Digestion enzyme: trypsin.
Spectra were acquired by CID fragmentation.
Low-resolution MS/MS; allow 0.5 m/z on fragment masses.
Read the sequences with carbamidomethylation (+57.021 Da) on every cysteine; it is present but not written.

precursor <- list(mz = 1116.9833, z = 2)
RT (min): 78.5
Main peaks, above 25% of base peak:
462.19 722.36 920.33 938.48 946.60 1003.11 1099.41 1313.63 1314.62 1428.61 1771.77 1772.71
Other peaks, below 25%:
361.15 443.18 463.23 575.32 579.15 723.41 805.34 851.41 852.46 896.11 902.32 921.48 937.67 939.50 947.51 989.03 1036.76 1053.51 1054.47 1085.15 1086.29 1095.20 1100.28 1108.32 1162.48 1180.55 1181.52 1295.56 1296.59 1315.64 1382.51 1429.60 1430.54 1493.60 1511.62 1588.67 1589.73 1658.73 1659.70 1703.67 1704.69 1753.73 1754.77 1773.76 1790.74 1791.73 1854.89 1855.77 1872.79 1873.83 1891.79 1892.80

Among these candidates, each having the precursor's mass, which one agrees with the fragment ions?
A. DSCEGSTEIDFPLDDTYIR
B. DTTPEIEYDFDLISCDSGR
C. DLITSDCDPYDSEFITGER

Best fit: C

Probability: 0.99
Annotated peaks: 946.60 y16(2+) | 1313.63 y11 | 1314.62 y11+i | 462.19 y4 | 920.33 b8 | 722.36 y6 | 1003.11 y17(2+) | 938.48 y8 | 1771.77 b15 | 1428.61 y12 | 575.32 y5 | 1295.56 b11 | 1053.51 y9 | 1429.60 y12+i | 939.50 y8+i | 1658.73 b14 | 1180.55 b10 | 1790.74 y15 | 1588.67 y13 | 1872.79 b16 | 851.41 y7 | 1703.67 y14 | 1511.62 b13 | 896.11 y15(2+) | 1054.47 y9+i | 1873.83 b16+i | 1589.73 y13+i | 1791.73 y15+i | 361.15 y3 | 1704.69 y14+i | 1108.32 parent-H2O(2+) | 1493.60 b13-H2O | 1753.73 b15-H2O | 1382.51 b12 | 1659.70 b14+i | 723.41 y6+i | 1892.80 y16+i | 805.34 b7 | 1162.48 b10-H2O | 1181.52 b10+i | 1854.89 b16-H2O | 463.23 y4+i | 902.32 b8-H2O | 443.18 b4 | 1855.77 b16-H2O+i | 1891.79 y16